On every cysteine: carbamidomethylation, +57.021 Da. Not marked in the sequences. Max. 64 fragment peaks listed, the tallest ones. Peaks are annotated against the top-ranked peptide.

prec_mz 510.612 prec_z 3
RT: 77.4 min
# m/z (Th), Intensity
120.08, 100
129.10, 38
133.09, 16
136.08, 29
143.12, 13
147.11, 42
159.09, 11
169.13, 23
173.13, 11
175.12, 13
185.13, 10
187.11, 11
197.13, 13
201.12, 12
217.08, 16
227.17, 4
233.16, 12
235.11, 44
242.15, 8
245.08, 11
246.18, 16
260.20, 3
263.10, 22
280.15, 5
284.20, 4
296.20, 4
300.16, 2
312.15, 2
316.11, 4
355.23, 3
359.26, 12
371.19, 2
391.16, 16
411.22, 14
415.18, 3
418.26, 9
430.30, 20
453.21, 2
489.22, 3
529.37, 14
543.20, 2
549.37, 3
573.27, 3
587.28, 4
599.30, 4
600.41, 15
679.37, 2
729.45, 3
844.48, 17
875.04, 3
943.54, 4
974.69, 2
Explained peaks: 120.08 imm(F), 129.10 y1-H2O, 147.11 y1, 169.13 internal PV-CO, 185.13 internal AL, 197.13 internal PV, 217.08 internal DE-CO, 235.11 a2, 242.15 internal AVA, 245.08 internal DE, 246.18 y2, 263.10 b2, 284.20 internal VAL, 296.20 internal PVV, 300.16 internal EAV, 316.11 internal DEA, 355.23 internal AVAL, 359.26 y3, 371.19 internal EAVA, 391.16 b3, 411.22 internal PVVD, 415.18 internal VDEA, 430.30 y4, 529.37 y5, 587.28 b5, 600.41 y6, 729.45 y7, 844.48 y8, 943.54 y9
Suggested sequence: DFQPVVDEAVALVK
Estimated confidence: almost certain
Alternative assignments: none in contention
Calculated monoisotopic mass: 1528.8137 Da
Share of listed intensity explained: 73%
Bond coverage: 11 of 13
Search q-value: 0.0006
Order not shown by the fragments: D1-F2, P4-V5

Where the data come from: The proteins had been digested by trypsin. The peptides were measured on Q Exactive HF.